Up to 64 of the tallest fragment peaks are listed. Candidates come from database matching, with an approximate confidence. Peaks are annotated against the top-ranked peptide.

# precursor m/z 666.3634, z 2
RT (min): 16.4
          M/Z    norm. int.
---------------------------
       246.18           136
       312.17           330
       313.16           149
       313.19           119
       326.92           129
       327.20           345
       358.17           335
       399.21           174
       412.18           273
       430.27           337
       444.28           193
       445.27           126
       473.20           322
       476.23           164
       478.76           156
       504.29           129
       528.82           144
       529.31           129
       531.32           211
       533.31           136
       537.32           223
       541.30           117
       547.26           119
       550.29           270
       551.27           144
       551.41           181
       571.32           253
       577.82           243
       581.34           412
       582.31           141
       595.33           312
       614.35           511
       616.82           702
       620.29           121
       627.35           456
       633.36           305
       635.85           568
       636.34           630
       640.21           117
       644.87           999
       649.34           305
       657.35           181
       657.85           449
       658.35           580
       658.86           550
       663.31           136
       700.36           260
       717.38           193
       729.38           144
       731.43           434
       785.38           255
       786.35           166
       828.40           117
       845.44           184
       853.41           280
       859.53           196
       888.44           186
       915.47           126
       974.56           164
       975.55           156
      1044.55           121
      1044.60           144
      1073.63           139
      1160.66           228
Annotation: y2 +KV (246.18) | y4 +PT (444.28) | y5 +S (531.32) | y7 +VT (731.43) | y8 +K (859.53) | y8^2 (430.27) | y9 +D (974.56) | y10 +V (1073.63) | y10^2 (537.32) | y11 +S (1160.66) | b3 +[Carbamyl]-QSV (358.17) | b4 +D (473.20) | b6 +KV (700.36) | b8 +TS (888.44) | y6-18 (614.35) | y9-18^2 (478.76) | parent-18^2 (657.35) | parent-17^2 (657.85) | int PTK (327.20)
Top hit: [Carbamyl]-QSVDKVTSPTKV
Confidence: 0.85
PTMs: carbamylation on the N-terminus
Chemical formula: C56H98N16O21
Intensity explained: 30%
Observed mass: 1330.712 Da
Order taken from the database: P9-T10, K11-V12

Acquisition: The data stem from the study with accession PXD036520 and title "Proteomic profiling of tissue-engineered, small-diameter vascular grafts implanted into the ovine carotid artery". The sample analysed here came from Ovis aries. Proteomic profiling of biodegradable small-diameter tissue-engineered vascular grafts explanted from the sheep carotid artery after long-term implantation, to find molecular signatures of graft remodelling or failure. Grafts are compared with intact contralateral carotid arteries from the same animals. Proteins were subjected to digestion with trypsin. The instrument was timsTOF Pro.